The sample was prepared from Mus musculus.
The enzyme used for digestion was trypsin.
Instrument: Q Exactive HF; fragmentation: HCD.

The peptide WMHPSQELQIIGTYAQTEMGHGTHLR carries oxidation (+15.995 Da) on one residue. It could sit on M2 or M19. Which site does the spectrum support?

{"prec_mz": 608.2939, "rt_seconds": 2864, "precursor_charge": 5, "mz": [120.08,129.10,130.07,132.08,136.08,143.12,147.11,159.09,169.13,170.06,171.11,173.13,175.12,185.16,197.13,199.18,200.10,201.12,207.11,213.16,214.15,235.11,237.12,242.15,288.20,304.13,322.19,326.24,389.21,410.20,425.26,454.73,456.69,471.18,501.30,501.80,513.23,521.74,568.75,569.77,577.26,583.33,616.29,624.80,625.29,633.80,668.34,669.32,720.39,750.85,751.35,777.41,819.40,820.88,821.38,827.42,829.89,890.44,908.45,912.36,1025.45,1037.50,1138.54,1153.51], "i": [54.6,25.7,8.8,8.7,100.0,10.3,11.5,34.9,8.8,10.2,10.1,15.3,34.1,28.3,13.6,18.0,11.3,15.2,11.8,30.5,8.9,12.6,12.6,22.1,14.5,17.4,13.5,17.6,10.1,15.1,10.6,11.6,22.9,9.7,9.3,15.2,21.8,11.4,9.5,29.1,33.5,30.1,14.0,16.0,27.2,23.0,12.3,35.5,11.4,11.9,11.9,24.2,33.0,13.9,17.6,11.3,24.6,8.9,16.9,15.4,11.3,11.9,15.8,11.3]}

Looking at y10²⁺ at 569.77, b9²⁺ at 577.26 and y12²⁺ at 669.32, the match is with M2, not with M19. Modified at M2: WM(+15.99)HPSQELQIIGTYAQTEMGHGTHLR.

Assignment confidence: 0.98
Matched peaks: 136.08 imm Y; 143.12 internal-IG-CO; 159.09 imm W; 171.11 internal-IG; 175.12 y1; 200.10 internal-AQ; 207.11 internal-YA-CO; 214.15 internal-LQ-CO; 235.11 internal-YA; 242.15 internal-LQ; 288.20 y2; 389.21 y7²⁺; 425.26 y3; 454.73 y8²⁺; 456.69 b7²⁺; 471.18 b3; 513.23 b8²⁺; 568.75 b9-NH3²⁺; 569.77 y10²⁺; 577.26 b9²⁺; 583.33 y5; 624.80 b10-H2O²⁺; 625.29 b10-NH3²⁺; 633.80 b10²⁺; 669.32 y12²⁺; 720.39 y6; 750.85 y13²⁺; 751.35 y13²⁺ 13C; 777.41 y7; 820.88 y15-H2O²⁺; 821.38 y15-H2O²⁺ 13C; 829.89 y15²⁺; 890.44 y8-H2O; 908.45 y8; 912.36 b7; 1025.45 b8; 1037.50 y9; 1138.54 y10; 1153.51 b9